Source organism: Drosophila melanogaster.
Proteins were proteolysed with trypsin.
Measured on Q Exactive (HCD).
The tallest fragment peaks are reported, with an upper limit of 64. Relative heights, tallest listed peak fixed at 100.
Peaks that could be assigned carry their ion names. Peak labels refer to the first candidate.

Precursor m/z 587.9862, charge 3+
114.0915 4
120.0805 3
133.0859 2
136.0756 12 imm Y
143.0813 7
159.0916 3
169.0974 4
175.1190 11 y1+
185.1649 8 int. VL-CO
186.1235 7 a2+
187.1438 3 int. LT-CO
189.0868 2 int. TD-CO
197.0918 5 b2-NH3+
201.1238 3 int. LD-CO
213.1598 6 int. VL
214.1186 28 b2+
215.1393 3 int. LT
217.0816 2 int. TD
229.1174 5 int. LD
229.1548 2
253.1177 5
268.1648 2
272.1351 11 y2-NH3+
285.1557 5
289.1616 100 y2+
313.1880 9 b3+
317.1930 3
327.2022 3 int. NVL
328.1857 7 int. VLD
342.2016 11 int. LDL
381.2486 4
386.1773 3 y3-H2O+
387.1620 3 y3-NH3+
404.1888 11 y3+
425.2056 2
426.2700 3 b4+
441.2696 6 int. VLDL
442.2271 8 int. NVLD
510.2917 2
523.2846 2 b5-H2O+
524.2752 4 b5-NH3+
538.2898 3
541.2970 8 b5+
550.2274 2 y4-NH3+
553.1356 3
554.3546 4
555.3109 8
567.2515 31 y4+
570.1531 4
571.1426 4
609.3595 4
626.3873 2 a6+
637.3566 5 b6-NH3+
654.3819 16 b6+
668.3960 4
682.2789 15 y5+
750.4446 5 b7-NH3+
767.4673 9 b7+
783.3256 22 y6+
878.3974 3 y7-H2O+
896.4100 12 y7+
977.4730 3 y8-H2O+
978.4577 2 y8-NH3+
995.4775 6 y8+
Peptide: VNVLDLIVLTDYN[Deamidated]NR, probability 0.98
Modified residues: deamidation on N13; Chemical formula: C78H128N20O26; Theoretical neutral mass: 1760.9309 Da; Precursor error: +3.3 ppm; Matched intensity: 83%; Backbone bonds with an ion: 13 of 14; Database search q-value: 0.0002; Protein: Protein piwi (piwi, Q9VKM1); Residues: 284-298; Organism: Drosophila melanogaster; Measured neutral mass: 1760.937 Da; Order not fixed by the main ion series: V1-N2